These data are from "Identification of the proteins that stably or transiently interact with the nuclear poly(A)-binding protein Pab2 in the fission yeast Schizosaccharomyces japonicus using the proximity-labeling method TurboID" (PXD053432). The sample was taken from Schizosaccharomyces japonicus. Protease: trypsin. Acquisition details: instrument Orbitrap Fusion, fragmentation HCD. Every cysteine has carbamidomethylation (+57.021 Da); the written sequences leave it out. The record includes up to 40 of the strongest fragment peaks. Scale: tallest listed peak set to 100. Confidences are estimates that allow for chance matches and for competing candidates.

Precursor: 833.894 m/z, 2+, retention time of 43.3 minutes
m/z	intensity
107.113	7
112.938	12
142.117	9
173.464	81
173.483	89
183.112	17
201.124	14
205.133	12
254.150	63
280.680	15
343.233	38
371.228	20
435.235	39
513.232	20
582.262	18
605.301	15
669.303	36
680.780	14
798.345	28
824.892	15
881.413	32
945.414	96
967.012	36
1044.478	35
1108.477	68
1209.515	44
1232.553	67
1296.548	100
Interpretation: ISAVSTYFESM(ox)PYR (confidence 0.99)
Mods: oxidation on M11; Chemical formula: C75H111N17O24S; Calculated monoisotopic mass: 1665.7709 Da; Share of listed intensity explained: 72%; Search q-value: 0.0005; Protein: Serine hydroxymethyltransferase (shm1, B6JYU6); Taxon: Schizosaccharomyces japonicus; Measured neutral mass: 1665.773 Da; Stretches of unproven order: I1-S2, A3-V4, P12-R14
Peak assignments: {"y3": 435.24, "y4": 582.26, "y5": 669.30, "y6": 798.35, "y7": 945.41, "y8": 1108.48, "y9": 1209.52, "y10": 1296.55, "b2": 201.12, "b4": 371.23, "b11": 1232.55, "y5-64": 605.30, "y7-64": 881.41, "y8-64": 1044.48, "b2-18": 183.11, "b3-18": 254.15, "a4": 343.23, "p-18^2": 824.89}